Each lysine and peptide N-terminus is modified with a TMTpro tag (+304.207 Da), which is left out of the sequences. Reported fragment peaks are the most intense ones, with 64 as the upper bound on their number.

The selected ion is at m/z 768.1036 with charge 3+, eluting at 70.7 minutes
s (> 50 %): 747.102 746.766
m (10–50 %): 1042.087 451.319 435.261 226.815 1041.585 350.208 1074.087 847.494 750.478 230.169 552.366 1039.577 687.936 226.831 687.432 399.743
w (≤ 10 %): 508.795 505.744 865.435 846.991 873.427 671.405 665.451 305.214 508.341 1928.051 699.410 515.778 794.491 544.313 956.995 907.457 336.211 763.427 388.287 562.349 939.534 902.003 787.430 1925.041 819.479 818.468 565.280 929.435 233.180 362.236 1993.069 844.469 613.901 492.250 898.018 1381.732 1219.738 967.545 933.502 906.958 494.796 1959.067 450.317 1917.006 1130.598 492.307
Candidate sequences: {"GM[+15.9949]TGFDFKEITK": 0.90}
Modified residues: oxidation on M2 | Molecular formula: C86[13C]21H171N17[15N]6O29S | Calculated mass: 2301.2860 Da | Precursor error: +1.3 ppm | Intensity explained: 42% | Cleavages seen: 8 of 11 | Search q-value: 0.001 | Protein: Large ribosomal subunit protein uL2 (rplB, Q6MJ17) | Residues: 15-26 | Protein's organism: Bdellovibrio bacteriovorus | Residues the ladder does not order: M2-T3, G4-D6
Marked peaks: 451.319 [y1]; 552.366 [y2]; 665.451 [y3]; 794.491 [y4]; 613.901 [y5++]; 687.432 [y6++]; 846.991 [y9++]; 362.236 [b1]; 929.435 [b6]; 865.435 [b6-CH4SO]; 746.766 [prec-CH4SO+++]; 305.214 [cleaved tag]; 687.936 [y6++ M+1]; 747.102 [prec-CH4SO+++ M+1]; 847.494 [y9++ M+1]

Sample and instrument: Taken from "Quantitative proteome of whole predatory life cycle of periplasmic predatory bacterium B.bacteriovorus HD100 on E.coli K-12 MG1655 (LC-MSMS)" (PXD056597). Organism: Bdellovibrio bacteriovorus HD100. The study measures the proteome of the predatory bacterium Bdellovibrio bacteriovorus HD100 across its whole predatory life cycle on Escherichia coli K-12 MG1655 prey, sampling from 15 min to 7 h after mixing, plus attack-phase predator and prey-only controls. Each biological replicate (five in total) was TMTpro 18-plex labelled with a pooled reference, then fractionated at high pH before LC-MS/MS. Sample details: strain: HD100 and K-12 MG1655; material: cell pellet; genotype: wild type; medium: Ca/HEPES buffer. The sample was digested using trypsin. For these measurements the instrument was Orbitrap Fusion Lumos.